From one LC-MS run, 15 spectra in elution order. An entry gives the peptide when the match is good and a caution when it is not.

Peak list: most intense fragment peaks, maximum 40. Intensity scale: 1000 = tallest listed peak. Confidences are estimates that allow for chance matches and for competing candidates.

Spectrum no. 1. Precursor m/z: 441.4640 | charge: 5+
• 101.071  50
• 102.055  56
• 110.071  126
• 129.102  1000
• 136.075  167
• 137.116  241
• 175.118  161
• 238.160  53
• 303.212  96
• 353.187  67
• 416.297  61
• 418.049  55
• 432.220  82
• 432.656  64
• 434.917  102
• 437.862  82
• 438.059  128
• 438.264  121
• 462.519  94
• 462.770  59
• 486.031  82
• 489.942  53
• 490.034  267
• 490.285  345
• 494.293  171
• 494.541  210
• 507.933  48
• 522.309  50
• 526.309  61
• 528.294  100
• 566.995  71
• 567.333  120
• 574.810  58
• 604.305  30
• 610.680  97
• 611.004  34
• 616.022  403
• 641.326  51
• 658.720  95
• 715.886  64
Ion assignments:
y1 +R: 175.118
y2 +K: 303.212
y3 +I: 416.297
y13³⁺: 566.995
y14³⁺ +F: 616.022
y15³⁺ +K: 658.720
parent-H2O⁵⁺: 437.862
parent-NH3⁵⁺: 438.059
Q immonium: 101.071
H immonium: 110.071
Y immonium: 136.075
parent-NH3⁵⁺ 13C: 438.264
y13³⁺ 13C: 567.333
Likeliest peptide: TKKFIRHQSDRYVKIKR 0.90
Chemical formula: C99H167N33O24 | Calculated mass: 2202.2862 Da | Taxon: Homo sapiens

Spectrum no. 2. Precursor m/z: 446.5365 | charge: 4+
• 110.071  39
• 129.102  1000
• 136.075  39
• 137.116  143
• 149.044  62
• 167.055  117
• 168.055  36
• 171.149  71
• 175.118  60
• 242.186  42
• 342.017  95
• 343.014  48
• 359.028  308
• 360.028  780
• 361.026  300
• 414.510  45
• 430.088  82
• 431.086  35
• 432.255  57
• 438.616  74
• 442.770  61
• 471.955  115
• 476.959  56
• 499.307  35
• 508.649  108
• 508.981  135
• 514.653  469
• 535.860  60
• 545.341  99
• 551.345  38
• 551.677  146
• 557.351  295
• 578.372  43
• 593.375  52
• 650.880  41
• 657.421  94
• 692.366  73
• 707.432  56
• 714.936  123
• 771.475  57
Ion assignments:
y3 +ERK: 432.255
y4 +L: 545.341
y8²⁺: 535.860
y9²⁺ +D: 593.375
y10²⁺ +K: 657.421
y10³⁺: 438.616
y11²⁺ +D: 714.936
y11³⁺: 476.959
y12²⁺ +L: 771.475
y12³⁺: 514.653
y13³⁺ +K: 557.351
b2 +LK: 242.186
b8²⁺: 499.307
y1-H2O: 129.102
Likeliest peptide: LKLDKDRKKILERK 0.99
Chemical formula: C79H147N25O21 | Calculated mass: 1782.1203 Da

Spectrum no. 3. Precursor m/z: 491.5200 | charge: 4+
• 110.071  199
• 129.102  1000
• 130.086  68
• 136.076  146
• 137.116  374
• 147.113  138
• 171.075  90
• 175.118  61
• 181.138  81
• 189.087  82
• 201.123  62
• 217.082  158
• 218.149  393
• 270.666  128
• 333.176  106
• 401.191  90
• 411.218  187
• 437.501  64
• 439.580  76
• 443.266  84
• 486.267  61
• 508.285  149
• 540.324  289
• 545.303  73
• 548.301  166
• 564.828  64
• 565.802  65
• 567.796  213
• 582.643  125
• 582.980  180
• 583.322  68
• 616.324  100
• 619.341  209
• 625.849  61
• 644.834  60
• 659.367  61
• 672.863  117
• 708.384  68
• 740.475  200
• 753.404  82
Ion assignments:
y1 +K: 147.113
y2 +A: 218.149
y3 +D: 333.176
y5 +SK: 548.301
y6 +A: 619.341
y13²⁺: 753.404
y14³⁺ +K: 545.303
y15⁴⁺ +L: 437.501
b2 +TD: 217.082
b8²⁺: 486.267
b9²⁺ +Y: 567.796
b10²⁺ +P: 616.324
b10³⁺: 411.218
b11²⁺ +L: 672.863
b12²⁺ +A: 708.384
b15³⁺ +SKD: 582.643
y1-H2O: 129.102
y1-NH3: 130.086
y2-NH3: 201.123
a2: 189.087
Y immonium: 136.076
b15³⁺ 13C: 582.980
Likeliest peptide: TDLKKNRDYPLASKDAK 0.99
Chemical formula: C85H143N25O28 | Calculated mass: 1962.0534 Da | Taxon: Homo sapiens

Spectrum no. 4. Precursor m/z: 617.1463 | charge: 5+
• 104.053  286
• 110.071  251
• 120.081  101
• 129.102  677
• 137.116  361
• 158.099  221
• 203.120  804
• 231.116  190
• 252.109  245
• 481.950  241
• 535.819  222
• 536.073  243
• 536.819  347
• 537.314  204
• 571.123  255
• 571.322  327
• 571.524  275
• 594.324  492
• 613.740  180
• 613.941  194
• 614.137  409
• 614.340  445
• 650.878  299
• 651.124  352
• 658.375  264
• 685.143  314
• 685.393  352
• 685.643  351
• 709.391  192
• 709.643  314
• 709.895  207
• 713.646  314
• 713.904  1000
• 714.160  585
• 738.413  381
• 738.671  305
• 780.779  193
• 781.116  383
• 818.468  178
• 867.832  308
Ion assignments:
y9²⁺: 536.819
y10²⁺ +D: 594.324
y11²⁺ +K: 658.375
y12³⁺ +K: 481.950
y19³⁺: 780.779
y20³⁺ +I: 818.468
y23⁵⁺ +NHF: 571.123
b2 +MV: 231.116
y12-NH3²⁺: 713.904
a2: 203.120
parent-NH3⁵⁺: 613.740
M immonium: 104.053
H immonium: 110.071
F immonium: 120.081
y23⁵⁺ 13C: 571.322
y23⁵⁺ 13C2: 571.524
parent-NH3⁵⁺ 13C: 613.941
parent-NH3⁵⁺ 13C2: 614.137
parent-NH3⁵⁺ 13C3: 614.340
y19³⁺ 13C: 781.116
Likeliest peptide: MVNHFIAEFKRKHKKDISENKRAVR 0.90
Chemical formula: C136H225N45O35S | Calculated mass: 3080.6930 Da | Taxon: Homo sapiens

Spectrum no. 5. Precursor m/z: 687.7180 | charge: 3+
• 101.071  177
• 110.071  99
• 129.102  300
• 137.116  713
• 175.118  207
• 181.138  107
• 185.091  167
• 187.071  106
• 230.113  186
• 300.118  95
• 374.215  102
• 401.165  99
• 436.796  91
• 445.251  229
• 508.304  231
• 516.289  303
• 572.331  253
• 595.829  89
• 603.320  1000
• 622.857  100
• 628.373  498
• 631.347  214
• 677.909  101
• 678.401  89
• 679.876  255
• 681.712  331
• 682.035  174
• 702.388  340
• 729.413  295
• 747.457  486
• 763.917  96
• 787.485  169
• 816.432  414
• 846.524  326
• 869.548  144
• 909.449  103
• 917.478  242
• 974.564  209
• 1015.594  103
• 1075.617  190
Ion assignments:
y1 +R: 175.118
y3 +AQ: 374.215
y4 +A: 445.251
y5 +A: 516.289
y6 +S: 603.320
y7 +V: 702.388
y8 +N: 816.432
y9 +T: 917.478
b2²⁺ +KK: 129.102
b6: 787.485
b8 +LD: 1015.594
b8²⁺: 508.304
b9²⁺ +Q: 572.331
b10²⁺ +T: 622.857
b11²⁺ +N: 679.876
b12²⁺ +V: 729.413
b13-H2O²⁺: 763.917
parent-NH3³⁺: 681.712
int. QT: 230.113
Q immonium: 101.071
Likeliest peptide: KKRNFILDQTNVSAAAQR selected as M+1 0.90
Chemical formula: C88H150N30O27 | Calculated mass: 2059.1287 Da | Taxon: Homo sapiens

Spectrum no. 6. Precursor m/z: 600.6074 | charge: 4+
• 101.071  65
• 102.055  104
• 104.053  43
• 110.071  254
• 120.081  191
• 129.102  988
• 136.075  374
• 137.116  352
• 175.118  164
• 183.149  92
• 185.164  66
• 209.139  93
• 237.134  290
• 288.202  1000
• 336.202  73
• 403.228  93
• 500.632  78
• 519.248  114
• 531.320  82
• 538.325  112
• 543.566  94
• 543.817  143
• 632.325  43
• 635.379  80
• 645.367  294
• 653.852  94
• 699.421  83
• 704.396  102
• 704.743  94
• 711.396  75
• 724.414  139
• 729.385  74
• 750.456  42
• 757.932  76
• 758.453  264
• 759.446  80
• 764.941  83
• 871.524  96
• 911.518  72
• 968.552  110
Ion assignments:
y1 +R: 175.118
y2 +I: 288.202
y3 +D: 403.228
y4 +K: 531.320
y5 +N: 645.367
y6 +I: 758.453
y7 +L: 871.524
y11²⁺: 635.379
y12²⁺ +K: 699.421
y15²⁺ +FNY: 911.518
y18³⁺ +HVI: 724.414
y18⁴⁺: 543.566
b18³⁺: 704.396
int. VH-CO: 209.139
int. VH: 237.134
int. VHV: 336.202
H immonium: 110.071
F immonium: 120.081
Y immonium: 136.075
y18⁴⁺ 13C: 543.817
Likeliest peptide: KVHVIFNYKGKNVLINKDIR selected as M+1 0.90
Chemical formula: C111H184N32O27 | Calculated mass: 2397.4009 Da | Taxon: Homo sapiens

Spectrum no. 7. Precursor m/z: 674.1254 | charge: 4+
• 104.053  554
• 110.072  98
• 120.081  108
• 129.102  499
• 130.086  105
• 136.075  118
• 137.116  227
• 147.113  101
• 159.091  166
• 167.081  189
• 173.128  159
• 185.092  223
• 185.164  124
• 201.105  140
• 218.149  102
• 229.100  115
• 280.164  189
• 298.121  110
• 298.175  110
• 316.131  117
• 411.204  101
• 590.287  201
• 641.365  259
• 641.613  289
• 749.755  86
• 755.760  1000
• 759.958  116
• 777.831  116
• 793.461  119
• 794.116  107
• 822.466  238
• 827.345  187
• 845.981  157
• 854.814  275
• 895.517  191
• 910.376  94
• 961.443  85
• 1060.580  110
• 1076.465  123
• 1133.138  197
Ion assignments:
y1 +K: 147.113
y2 +A: 218.149
y14²⁺: 759.958
y16²⁺ +GD: 845.981
y17²⁺ +V: 895.517
y21²⁺: 1133.138
y21³⁺: 755.760
y22³⁺ +L: 793.461
y23³⁺ +S: 822.466
y24³⁺ +P: 854.814
y24⁴⁺: 641.365
b2 +MP: 229.100
b3 +S: 316.131
y1-H2O: 129.102
y1-NH3: 130.086
b3-H2O: 298.121
b4-H2O: 411.204
a2: 201.105
int. PS-H2O: 167.081
int. PS: 185.092
int. PSL-H2O: 280.164
int. PSL: 298.175
M immonium: 104.053
Y immonium: 136.075
y24⁴⁺ 13C: 641.613
Likeliest peptide: MPSLPSYKVGDKIATRKAYGQALAK 0.90
Chemical formula: C121H201N33O34S | Calculated mass: 2692.4734 Da | Taxon: Homo sapiens

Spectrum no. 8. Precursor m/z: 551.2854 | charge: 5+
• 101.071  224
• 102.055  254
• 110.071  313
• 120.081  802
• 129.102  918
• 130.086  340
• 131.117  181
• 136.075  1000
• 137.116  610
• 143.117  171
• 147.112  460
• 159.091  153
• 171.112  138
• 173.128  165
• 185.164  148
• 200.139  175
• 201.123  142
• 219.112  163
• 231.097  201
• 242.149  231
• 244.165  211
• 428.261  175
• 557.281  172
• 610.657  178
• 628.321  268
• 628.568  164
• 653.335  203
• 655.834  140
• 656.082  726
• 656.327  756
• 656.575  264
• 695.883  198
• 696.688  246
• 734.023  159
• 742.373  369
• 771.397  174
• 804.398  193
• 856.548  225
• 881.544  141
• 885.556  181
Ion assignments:
y1 +K: 147.112
y15³⁺: 610.657
y17³⁺ +EE: 696.688
y18³⁺ +H: 742.373
y19³⁺ +W: 804.398
b2 +IQ: 242.149
y1-H2O: 129.102
y1-NH3: 130.086
Q immonium: 101.071
E immonium: 102.055
H immonium: 110.071
Y immonium: 136.075
W immonium: 159.091
Likeliest peptide: IQVWHEEHRGMLREDAVLEYLK selected as M+1 0.90
Chemical formula: C123H191N35O35S | Calculated mass: 2750.3963 Da | Taxon: Homo sapiens

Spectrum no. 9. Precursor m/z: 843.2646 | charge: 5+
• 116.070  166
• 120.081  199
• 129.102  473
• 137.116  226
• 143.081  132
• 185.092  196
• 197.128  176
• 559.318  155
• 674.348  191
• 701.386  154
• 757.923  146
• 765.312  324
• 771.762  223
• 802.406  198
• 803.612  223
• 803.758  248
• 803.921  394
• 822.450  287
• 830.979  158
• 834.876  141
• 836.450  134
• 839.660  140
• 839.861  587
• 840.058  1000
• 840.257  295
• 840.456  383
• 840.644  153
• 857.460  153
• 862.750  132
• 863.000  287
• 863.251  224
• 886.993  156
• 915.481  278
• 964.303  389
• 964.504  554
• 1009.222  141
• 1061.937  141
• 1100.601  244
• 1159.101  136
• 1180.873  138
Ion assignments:
y5: 559.318
y6 +D: 674.348
y7 +Q: 802.406
y8 +L: 915.481
y13²⁺: 701.386
y14²⁺ +L: 757.923
y15²⁺ +E: 822.450
b7: 765.312
b19²⁺: 1100.601
b20³⁺ +I: 771.762
b26³⁺: 1009.222
parent-H2O⁵⁺: 839.660
parent-NH3⁵⁺: 839.861
parent-NH3⁵⁺ 13C: 840.058
parent-NH3⁵⁺ 13C2: 840.257
parent-NH3⁵⁺ 13C3: 840.456
Likeliest peptide: YSGREGDKHTLSKKELKELIQKELTIGSKLQDAEIAR 0.90
Chemical formula: C183H311N53O60 | Calculated mass: 4211.2914 Da | Taxon: Homo sapiens

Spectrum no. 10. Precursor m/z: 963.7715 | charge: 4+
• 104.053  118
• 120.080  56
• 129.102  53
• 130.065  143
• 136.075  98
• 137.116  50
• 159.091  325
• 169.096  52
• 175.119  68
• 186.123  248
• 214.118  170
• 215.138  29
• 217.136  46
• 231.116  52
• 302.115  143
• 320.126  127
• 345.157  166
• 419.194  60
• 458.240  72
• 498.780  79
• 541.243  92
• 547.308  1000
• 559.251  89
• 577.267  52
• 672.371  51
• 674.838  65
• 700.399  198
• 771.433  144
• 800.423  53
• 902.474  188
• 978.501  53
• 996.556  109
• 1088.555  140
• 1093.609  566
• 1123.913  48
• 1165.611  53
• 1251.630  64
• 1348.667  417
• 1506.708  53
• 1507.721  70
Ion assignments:
y1 +R: 175.119
y7: 800.423
y9 +PV: 996.556
y9²⁺: 498.780
y10 +P: 1093.609
y10²⁺: 547.308
b2 +NV: 214.118
b3 +M: 345.157
b4 +I: 458.240
b6 +LT: 672.371
a2: 186.123
int. AP: 169.096
int. LT: 215.138
int. VM: 231.116
M immonium: 104.053
Y immonium: 136.075
W immonium: 159.091
Likeliest peptide: NVMILTNPVAAKKNVSINTVTYEWAPPVQNQALAR selected as M+1 0.55

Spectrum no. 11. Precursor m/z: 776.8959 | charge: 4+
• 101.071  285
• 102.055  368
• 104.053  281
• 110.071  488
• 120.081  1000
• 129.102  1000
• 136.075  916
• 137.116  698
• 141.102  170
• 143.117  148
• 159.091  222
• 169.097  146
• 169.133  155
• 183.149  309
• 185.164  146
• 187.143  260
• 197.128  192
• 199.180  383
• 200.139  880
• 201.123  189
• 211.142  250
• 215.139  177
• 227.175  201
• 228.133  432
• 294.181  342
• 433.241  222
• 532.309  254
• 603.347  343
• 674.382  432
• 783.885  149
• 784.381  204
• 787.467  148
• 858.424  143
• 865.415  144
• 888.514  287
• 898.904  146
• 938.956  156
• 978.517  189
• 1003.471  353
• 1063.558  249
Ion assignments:
y5: 433.241
y6 +V: 532.309
y7 +A: 603.347
y8 +A: 674.382
y9 +L: 787.467
y10 +T: 888.514
b15²⁺: 783.885
b16²⁺ +Y: 865.415
b17²⁺ +F: 938.956
b18²⁺ +E: 1003.471
y1-H2O: 129.102
int. AVG: 228.133
Q immonium: 101.071
E immonium: 102.055
M immonium: 104.053
H immonium: 110.071
F immonium: 120.081
Y immonium: 136.075
b15²⁺ 13C: 784.381
Likeliest peptide: AEASQLGHKVSQMAQYFEPLTLAAVGAASK selected as M+1 0.90
Chemical formula: C137H219N37O43S | Calculated mass: 3102.5808 Da | Taxon: Homo sapiens

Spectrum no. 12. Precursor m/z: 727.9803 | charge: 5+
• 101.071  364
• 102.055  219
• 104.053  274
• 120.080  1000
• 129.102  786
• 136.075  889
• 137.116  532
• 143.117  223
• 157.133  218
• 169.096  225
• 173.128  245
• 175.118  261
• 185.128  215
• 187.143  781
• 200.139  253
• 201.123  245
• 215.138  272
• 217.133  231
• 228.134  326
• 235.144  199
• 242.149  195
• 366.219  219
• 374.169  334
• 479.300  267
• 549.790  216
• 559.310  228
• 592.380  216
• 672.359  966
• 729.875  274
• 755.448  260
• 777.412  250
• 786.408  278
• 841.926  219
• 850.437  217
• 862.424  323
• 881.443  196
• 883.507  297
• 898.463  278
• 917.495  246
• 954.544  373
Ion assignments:
y1 +R: 175.118
y7: 917.495
y9²⁺ +VT: 559.310
y11²⁺ +PE: 672.359
y12²⁺ +D: 729.875
y13²⁺ +I: 786.408
y14²⁺ +Q: 850.437
b2 +LT: 215.138
b15²⁺: 862.424
y13-H2O²⁺: 777.412
y14-NH3²⁺: 841.926
y15-NH3²⁺: 898.463
a2: 187.143
int. VT-CO: 173.128
int. NL-CO: 200.139
int. VT: 201.123
int. NL: 228.134
int. LQ: 242.149
int. PFE: 374.169
Q immonium: 101.071
E immonium: 102.055
F immonium: 120.080
Y immonium: 136.075
Likeliest peptide: LTRPGSSYFNLNPFEVLQIDPEVTDEEIKKR selected as M+1 0.80

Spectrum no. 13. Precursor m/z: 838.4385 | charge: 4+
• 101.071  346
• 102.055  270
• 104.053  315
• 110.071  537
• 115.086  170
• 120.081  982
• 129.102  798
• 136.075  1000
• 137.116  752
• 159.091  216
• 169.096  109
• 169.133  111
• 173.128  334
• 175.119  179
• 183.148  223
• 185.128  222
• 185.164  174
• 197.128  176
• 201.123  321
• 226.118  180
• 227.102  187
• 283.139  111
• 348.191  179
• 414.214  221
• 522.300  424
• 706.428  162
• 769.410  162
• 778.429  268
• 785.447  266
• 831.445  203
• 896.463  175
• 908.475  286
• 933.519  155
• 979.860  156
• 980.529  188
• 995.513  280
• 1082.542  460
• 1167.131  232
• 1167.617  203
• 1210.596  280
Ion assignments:
y1 +R: 175.119
y4 +YLA: 522.300
y6 +AI: 706.428
y8 +SD: 908.475
y9 +S: 995.513
y10 +S: 1082.542
y11 +Q: 1210.596
b9: 785.447
a2: 115.086
int. AIY: 348.191
Q immonium: 101.071
E immonium: 102.055
M immonium: 104.053
Y immonium: 136.075
Likeliest peptide: AALSAGKVSPETVDSVIMGNVLQSSSDAIYLAR selected as M+1 0.90
Chemical formula: C144H241N39O50S | Calculated mass: 3348.7235 Da | Taxon: Homo sapiens

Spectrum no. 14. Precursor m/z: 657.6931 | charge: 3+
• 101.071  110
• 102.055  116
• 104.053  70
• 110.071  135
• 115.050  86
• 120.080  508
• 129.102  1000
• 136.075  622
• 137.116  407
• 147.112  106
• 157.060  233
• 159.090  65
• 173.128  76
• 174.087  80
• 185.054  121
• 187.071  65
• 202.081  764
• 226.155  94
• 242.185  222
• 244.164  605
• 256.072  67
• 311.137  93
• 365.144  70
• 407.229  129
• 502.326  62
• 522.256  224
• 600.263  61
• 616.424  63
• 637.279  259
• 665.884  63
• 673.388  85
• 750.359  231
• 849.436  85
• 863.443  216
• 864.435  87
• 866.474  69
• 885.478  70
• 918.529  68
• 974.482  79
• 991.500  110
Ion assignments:
y1 +K: 147.112
y2 +P: 244.164
y3 +Y: 407.229
y4 +D: 522.256
y5 +D: 637.279
y6 +L: 750.359
y7 +L: 863.443
y8 +Q: 991.500
y11²⁺ +KII: 673.388
b2 +SN: 202.081
b3 +Y: 365.144
b7: 866.474
y1-H2O: 129.102
y2-H2O: 226.155
y8-NH3: 974.482
b2-NH3: 185.054
a2: 174.087
int. LK: 242.185
int. YF: 311.137
Q immonium: 101.071
F immonium: 120.080
Y immonium: 136.075
Likeliest peptide: SNYFLKIIQLLDDYPK selected as M+1 0.90
Chemical formula: C94H144N20O26 | Calculated mass: 1969.0561 Da

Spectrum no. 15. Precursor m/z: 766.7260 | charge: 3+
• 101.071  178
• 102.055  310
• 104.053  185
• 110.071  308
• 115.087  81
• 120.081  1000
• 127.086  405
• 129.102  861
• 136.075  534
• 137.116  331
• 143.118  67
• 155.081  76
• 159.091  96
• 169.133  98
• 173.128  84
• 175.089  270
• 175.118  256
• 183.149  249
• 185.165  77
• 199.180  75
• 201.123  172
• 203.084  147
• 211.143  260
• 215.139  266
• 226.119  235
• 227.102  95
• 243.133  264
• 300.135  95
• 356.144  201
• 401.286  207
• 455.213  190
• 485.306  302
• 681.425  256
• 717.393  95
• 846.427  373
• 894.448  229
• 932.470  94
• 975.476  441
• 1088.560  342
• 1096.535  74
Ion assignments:
y1 +R: 175.118
y3 +LI: 401.286
y6 +NSD: 717.393
y7 +E: 846.427
y8 +E: 975.476
y9 +L: 1088.560
y15²⁺: 894.448
b2 +AM: 203.084
b3 +P: 300.135
b10: 1096.535
a2: 175.089
int. PEE: 356.144
int. PEEV: 455.213
Q immonium: 101.071
E immonium: 102.055
M immonium: 104.053
Likeliest peptide: AMPLPEEVTQILEENSDLIR selected as M+1 0.90
Chemical formula: C99H165N25O35S | Calculated mass: 2296.1621 Da | Taxon: Homo sapiens

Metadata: Sample origin: Homo sapiens. Sample conditions: material: cell lysate; method: SILAC, Q Exactive; silac pair: MCF-10A vs MCF-7. The proteins had been digested by trypsin. MS2 fragmentation method: HCD.